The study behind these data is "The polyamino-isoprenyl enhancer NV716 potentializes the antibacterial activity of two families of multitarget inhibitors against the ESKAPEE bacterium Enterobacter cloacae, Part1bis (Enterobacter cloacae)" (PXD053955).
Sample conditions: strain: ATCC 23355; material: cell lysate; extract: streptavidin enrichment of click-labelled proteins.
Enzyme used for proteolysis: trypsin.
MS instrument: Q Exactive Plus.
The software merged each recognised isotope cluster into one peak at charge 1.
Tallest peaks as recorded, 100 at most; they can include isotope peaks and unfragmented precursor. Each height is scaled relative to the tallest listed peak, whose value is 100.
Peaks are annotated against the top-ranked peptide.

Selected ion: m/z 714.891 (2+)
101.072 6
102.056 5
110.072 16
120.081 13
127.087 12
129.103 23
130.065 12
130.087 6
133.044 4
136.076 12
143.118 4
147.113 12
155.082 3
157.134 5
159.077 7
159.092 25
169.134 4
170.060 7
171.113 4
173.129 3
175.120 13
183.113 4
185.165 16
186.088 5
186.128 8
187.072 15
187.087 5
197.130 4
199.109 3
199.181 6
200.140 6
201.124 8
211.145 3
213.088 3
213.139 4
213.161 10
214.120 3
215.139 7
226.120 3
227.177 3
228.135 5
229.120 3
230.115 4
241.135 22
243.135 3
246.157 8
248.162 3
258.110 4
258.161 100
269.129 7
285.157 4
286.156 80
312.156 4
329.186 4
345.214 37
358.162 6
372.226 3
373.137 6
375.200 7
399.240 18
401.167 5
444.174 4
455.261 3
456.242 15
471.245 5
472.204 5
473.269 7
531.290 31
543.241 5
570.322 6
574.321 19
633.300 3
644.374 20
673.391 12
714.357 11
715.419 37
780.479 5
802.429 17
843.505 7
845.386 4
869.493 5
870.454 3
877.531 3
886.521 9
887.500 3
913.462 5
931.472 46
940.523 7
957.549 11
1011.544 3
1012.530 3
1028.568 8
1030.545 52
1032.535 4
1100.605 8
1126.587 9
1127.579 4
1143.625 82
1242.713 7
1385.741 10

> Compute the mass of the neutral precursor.
1427.767 Da, calculated as (m/z − 1.00728) × 2.

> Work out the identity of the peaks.
147.113 y(1) | 248.162 y(2) | 345.214 y(3) | 473.269 y(4) | 574.321 y(5) | 673.391 y(6) | 802.429 y(7) | 931.472 y(8) | 1030.545 y(9) | 1143.625 y(10) | 1242.713 y(11) | 286.156 b(2) | 399.240 b(3) | 129.103 y(1)-H2O | 130.087 y(1)-NH3 | 455.261 y(4)-H2O | 456.242 y(4)-NH3 | 913.462 y(8)-H2O | 1012.530 y(9)-H2O | 1126.587 y(10)-NH3 | 258.161 a(2) | 171.113 internal PT-CO | 173.129 internal VT-CO | 183.113 internal VT-H2O | 185.165 internal VI-CO | 199.109 internal PT | 201.124 internal VT | 213.161 internal VI | 226.120 internal QP | 229.120 internal VE | 230.115 internal TQ | 358.162 internal VEE | 471.245 internal IVEE | 101.072 immonium Q | 102.056 immonium E | 159.092 immonium W

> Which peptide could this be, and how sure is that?
WVIVEEVTQPTK
Reliability: confident

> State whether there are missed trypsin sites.
No site was missed.

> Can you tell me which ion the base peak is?
mz=258.161; ion=a(2); description=the first 2 residues (WV), charge 1+, minus CO

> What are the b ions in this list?
b2 and b3.